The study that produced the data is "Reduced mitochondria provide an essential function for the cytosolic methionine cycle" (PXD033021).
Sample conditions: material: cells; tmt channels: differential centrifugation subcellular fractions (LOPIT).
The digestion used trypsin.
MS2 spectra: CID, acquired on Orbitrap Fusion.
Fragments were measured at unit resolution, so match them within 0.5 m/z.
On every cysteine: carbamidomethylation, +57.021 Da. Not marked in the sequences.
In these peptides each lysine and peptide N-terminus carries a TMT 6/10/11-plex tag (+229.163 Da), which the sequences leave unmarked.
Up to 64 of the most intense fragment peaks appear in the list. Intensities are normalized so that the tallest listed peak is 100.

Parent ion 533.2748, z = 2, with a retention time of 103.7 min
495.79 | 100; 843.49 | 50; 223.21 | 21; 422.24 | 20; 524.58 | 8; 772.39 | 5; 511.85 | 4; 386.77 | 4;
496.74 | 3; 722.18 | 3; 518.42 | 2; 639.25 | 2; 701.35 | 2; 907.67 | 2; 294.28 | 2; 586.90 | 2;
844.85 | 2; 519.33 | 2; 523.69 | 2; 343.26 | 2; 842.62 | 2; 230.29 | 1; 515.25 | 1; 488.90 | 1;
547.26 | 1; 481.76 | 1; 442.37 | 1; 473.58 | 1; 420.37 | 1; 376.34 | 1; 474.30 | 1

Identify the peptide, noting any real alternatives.
EDLNAAFG
How sure: 99%
Other possibilities: none

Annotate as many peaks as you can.
b6 (843.49), y2 (223.21), p-H2O 2+ (524.58), b5 (772.39), b4 (701.35), y3 (294.28)